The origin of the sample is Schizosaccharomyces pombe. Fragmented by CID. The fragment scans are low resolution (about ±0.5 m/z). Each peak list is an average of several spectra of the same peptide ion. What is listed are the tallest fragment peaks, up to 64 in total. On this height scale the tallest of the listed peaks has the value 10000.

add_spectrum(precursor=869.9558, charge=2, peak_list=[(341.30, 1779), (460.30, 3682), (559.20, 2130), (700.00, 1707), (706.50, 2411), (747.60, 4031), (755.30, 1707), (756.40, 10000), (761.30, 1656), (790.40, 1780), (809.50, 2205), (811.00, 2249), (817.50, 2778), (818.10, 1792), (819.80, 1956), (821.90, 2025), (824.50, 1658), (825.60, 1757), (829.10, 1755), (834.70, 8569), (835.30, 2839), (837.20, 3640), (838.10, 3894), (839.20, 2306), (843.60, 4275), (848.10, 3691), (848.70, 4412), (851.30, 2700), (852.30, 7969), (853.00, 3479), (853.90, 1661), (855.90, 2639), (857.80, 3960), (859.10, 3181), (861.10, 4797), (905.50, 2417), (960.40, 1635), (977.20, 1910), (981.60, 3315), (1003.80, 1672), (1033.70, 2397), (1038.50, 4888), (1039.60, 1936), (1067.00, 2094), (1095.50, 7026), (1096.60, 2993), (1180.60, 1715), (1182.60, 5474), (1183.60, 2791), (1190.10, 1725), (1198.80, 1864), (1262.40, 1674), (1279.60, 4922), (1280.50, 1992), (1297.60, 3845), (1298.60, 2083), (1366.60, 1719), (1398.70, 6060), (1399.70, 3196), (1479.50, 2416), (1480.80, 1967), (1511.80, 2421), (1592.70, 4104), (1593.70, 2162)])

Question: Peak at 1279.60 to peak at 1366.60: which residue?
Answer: The match is serine (S): gap 87.00, residue mass 87.03.

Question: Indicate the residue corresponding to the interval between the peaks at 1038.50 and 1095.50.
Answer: The interval measures 57.00 and matches glycine (G), residue mass 57.02.

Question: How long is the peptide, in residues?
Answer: A total of 16 residues.

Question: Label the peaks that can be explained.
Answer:
mz,ion
341.30,b3
460.30,y4
700.00,y13^2+
706.50,y6
756.40,y14^2+
817.50,y7-17
861.10,parent-18^2+
905.50,b9
981.60,y8
1038.50,y9
1039.60,y9 13C
1095.50,y10
1096.60,y10 13C
1180.60,b11
1182.60,y11
1183.60,y11 13C
1279.60,b12
1280.50,b12 13C
1297.60,y12
1298.60,y12 13C
1366.60,b13
1398.70,y13
1399.70,y13 13C
1511.80,y14
1592.70,b15
1593.70,b15 13C

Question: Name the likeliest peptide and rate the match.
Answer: NILTDSGGFQM(ox)VSLLK
Reliability: 0.99
Competing matches: none found